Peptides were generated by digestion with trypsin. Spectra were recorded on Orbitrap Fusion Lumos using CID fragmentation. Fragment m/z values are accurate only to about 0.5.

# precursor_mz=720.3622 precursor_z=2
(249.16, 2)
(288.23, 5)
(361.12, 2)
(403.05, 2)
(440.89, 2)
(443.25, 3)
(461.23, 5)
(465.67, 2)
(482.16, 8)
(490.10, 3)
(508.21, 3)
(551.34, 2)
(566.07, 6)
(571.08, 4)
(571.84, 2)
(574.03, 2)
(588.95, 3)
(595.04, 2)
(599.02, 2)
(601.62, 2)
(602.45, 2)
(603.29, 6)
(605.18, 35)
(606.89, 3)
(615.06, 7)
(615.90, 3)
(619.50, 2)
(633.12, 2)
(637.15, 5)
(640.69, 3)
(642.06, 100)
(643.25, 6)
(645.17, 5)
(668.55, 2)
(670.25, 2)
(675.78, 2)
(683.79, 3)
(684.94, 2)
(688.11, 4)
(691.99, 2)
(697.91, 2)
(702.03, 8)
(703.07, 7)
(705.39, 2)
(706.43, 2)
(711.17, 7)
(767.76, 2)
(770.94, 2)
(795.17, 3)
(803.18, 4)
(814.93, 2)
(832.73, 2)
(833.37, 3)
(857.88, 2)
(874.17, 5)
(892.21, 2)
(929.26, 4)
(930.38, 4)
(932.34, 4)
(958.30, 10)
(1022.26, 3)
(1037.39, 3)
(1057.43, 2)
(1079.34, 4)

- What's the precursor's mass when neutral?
  The calculation (m/z − 1.00728) × 2 returns 1438.710 Da.

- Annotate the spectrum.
  y2 +LR (288.23), y3 +D (403.05), y4 +Y (566.07), y5 +A (637.15), y7 +AS (795.17), y8 +Y (958.30), y11 2+ +PEV (642.06), b5 (482.16), b6 +Y (645.17), b8 +AS (803.18), b9 +A (874.17), b10 +Y (1037.39)

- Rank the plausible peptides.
  GVPEVYASAYDLR
Certainty: firm

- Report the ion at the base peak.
  The ion y11 2+ gives the peak at m/z 642.06; it corresponds to the last 11 residues (PEVYASAYDLR), charge 2+.

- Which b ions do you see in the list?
  b5, b6, b8, b9 and b10.

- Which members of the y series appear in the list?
  y2, y3, y4, y5, y7, y8 and y11.